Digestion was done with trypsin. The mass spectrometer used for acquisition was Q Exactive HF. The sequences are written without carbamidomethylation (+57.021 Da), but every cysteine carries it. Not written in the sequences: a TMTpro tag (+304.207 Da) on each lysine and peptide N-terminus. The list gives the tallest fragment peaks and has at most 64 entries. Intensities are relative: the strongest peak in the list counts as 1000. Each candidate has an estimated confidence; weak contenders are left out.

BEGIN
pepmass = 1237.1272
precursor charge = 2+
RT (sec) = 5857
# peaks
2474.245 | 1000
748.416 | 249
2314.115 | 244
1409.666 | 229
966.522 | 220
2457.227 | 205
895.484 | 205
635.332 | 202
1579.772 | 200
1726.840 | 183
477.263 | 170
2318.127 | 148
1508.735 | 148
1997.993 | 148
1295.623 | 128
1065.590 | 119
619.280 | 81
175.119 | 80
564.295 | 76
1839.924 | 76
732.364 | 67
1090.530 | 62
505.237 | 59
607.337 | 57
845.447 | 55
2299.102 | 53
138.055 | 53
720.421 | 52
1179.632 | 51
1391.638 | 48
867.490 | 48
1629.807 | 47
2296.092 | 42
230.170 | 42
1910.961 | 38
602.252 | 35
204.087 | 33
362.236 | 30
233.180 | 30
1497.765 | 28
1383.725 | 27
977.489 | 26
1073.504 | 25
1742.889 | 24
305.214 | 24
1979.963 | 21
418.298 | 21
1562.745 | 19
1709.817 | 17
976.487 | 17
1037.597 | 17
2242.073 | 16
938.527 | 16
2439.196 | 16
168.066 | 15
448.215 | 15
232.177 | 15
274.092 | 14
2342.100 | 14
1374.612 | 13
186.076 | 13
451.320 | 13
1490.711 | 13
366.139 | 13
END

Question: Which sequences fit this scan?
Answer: GDSALFAVNGFNMLINGGSER
Probability: 0.99

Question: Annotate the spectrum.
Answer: b5 748.416; b7 966.522; b6 895.484; b4 635.332; b2 477.263; b8 1065.590; y6 619.280; y1 175.119; b3 564.295; y7 732.364; y10 1090.530; y5 505.237; a4 607.337; y8 845.447; a5 720.421; b9 1179.632; y13-NH3 1391.638; a6 867.490; y6-NH3 602.252; b1 362.236; b12 1497.765; b11 1383.725; y10-NH3 1073.504; cleaved tag 305.214; y19-NH3 1979.963; y9 976.487; a8 1037.597; a7 938.527; y4 448.215; y14-NH3 1490.711

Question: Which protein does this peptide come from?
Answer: Microtubule-associated protein 1B (Map1b, P15205), residues 270 to 290.